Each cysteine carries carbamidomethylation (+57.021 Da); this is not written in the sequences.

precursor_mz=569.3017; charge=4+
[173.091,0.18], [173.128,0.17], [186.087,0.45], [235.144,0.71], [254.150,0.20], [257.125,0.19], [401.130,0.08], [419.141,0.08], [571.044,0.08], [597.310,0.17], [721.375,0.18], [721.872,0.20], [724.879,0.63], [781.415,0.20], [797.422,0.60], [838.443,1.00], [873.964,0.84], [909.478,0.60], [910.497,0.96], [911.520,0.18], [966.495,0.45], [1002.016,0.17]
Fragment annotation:
b2: 173.091
int. AN: 186.087
b3-H2O: 254.150
int. ANA: 257.125
y12^2+: 724.879
y13^2+: 781.415
y14^2+: 838.443
y15^2+: 873.964
y16^2+: 909.478
y17^2+: 966.495
y18^2+: 1002.016
Leading candidate: ATVANAANLAAFEERRAELEK
Chance of being right: 90%
Other contenders: none found
Chemical formula: C97H160N30O33
Calculated monoisotopic mass: 2273.1764 Da
Intensity explained: 59%
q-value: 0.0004
From protein: Large ribosomal subunit protein bL9 (rplI, Q88DF1)
Position in protein: 36-56
Observed mass: 2273.178 Da
Order not shown by the fragments: A1-T2, A10-K21

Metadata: Taxon: Pseudomonas putida KT2440. The sample: strain: PaW85 (KT2440 isogenic); material: whole cells; genotype: truA deletion; medium: M9 glucose + casamino acids; time: mid-log phase. Proteolytic enzyme: trypsin. The mass spectrometer used for acquisition was LTQ Orbitrap XL.